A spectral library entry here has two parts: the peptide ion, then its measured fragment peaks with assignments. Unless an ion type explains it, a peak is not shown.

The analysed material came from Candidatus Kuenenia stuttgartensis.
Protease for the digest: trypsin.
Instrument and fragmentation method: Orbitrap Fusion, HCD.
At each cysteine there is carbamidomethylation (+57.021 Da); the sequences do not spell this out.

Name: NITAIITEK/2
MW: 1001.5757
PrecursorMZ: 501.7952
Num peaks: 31
129.103 6 y1-H2O
130.087 2 y1-NH3
145.098 1 int. TA-CO
147.114 5 y1
173.093 4 int. TA
185.130 1 int. AI
197.130 2 int. IT-H2O
200.141 100 a2
211.109 2 b2-NH3
215.140 4 int. IT
227.177 1 int. II
228.136 16 b2
231.099 1 int. TE
258.146 3 y2-H2O
268.167 1 int. ITA-H2O
276.157 5 y2
286.178 14 int. ITA
311.173 3 b3-H2O
312.157 1 b3-NH3
329.184 3 b3
359.195 2 y3-H2O
377.205 27 y3
382.211 2 b4-H2O
399.262 5 int. ITAI
472.279 2 y4-H2O
490.290 19 y4
603.375 13 y5
674.412 18 y6
757.450 4 y7-H2O
775.461 83 y7
888.546 1 y8
Est. probability: 0.99

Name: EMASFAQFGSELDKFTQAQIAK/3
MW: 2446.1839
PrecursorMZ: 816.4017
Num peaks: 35
120.081 32 F immonium
129.103 19 y1-H2O
147.114 21 y1
200.104 19 int. AQ
200.141 14 y2-H2O
207.114 18 int. SF-CO
218.151 32 y2
233.097 75 a2
235.109 21 int. SF
243.081 24 b2-H2O
261.092 44 b2
288.136 17 int. ASF-H2O
306.146 16 int. ASF
313.189 39 int. AQI
314.119 27 b3-H2O
331.235 23 y3
347.173 15 int. FAQ
401.151 31 b4-H2O
530.332 16 y5
548.220 17 b5-H2O
759.440 26 y7
768.410 53 y14++
841.945 80 y15++
896.969 17 y16-H2O++
897.463 52 y16-NH3++
905.975 32 y16++
906.512 20 y8
941.493 100 y17++
1015.028 35 y18++
1034.605 22 y9
1058.544 48 y19++
1094.062 54 y20++
1149.631 24 y10
1262.716 16 y11
1535.810 23 y14
Est. probability: 0.99

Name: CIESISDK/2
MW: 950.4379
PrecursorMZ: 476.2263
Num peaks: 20
129.103 24 y1-H2O
130.087 8 y1-NH3
133.044 13 a1
147.114 16 y1
173.129 2 int. SI-CO
183.114 11 int. SI-H2O
201.125 3 int. SI
246.128 100 a2
262.141 11 y2
274.123 11 b2
331.163 3 y3-H2O
349.174 31 y3
403.167 3 b3
462.258 7 y4
467.224 6 p-H2O++
472.188 3 b4-H2O
549.291 23 y5
660.323 20 y6-H2O
678.334 55 y6
791.419 8 y7
Est. probability: 0.99

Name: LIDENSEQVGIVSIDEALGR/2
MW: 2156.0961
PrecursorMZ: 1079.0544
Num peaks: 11
199.181 13 a2
232.142 12 y2
545.306 18 y5
660.334 22 y6
860.451 50 y8
959.519 51 y9
1072.605 10 y10
1129.625 100 y11
1228.695 30 y12
1356.752 16 y13
1572.824 11 y15
Est. probability: 0.99

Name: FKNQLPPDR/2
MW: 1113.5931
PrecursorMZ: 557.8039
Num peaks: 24
120.082 9 F immonium
175.120 24 y1
243.110 10 int. NQ
259.145 3 b2-NH3
276.172 20 b2
356.195 8 b6-NH3++
373.189 3 b3-NH3
387.201 7 y3
390.216 10 b3
466.243 6 y4-H2O
467.227 9 y4-NH3
484.254 100 y4
484.272 11 y8++
501.248 4 b4-NH3
518.275 3 b4
549.293 3 p-NH3++
597.339 28 y5
603.364 5 a5
614.333 7 b5-NH3
631.359 9 b5
708.368 4 y6-NH3
725.398 23 y6
822.414 7 y7-NH3
839.441 88 y7
Est. probability: 0.99